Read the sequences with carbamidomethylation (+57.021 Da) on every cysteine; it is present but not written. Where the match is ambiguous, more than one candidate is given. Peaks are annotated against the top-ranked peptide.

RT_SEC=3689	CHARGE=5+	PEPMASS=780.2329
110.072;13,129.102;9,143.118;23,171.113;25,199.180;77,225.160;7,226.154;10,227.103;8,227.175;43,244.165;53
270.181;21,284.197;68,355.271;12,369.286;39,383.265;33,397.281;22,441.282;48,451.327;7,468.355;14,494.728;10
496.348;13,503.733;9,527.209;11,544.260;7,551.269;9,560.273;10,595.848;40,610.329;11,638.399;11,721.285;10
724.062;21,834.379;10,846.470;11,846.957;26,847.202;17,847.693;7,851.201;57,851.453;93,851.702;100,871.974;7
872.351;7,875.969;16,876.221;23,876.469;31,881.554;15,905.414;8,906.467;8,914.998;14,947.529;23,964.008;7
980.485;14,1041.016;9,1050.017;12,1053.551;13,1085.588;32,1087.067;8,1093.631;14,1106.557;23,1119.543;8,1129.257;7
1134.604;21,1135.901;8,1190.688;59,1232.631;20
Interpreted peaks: {"y2": 244.165, "y8": 881.554, "y8(2+)": 441.282, "y10": 1093.631, "y11": 1190.688, "y11(2+)": 595.848, "y16(2+)": 846.470, "y17(2+)": 914.998, "y17(3+)": 610.329, "y20(2+)": 1085.588, "y20(3+)": 724.062, "y32(3+)": 1134.604, "b2": 227.175, "b3": 284.197, "b4": 397.281, "b5": 496.348, "y1-H2O": 129.102, "y2-H2O": 226.154, "a2": 199.180, "a4": 369.286, "a5": 468.355, "int. LG-CO": 143.118, "int. LG": 171.113, "int. PE": 227.103, "int. GIV": 270.181, "int. LGIV": 383.265, "int. PEAND": 527.209, "H immonium": 110.072}
Likeliest peptide: LLGIVPEANDGHLATLLPMLHTESALPPDGRPTLLPK
Confidence in the match: highly likely, 90%
Next best: none close
Molecular formula: C176H290N46O51S | Intensity explained: 54% | Backbone bonds with an ion: 11 of 36 | From protein: Ectonucleotide pyrophosphatase/phosphodiesterase family member 7 (ENPP7, Q6UWV6) | Position in protein: 394-430 | Measured neutral mass: 3896.128 Da

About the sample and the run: Organism of origin: Homo sapiens. Digested with trypsin. Fragmentation: HCD.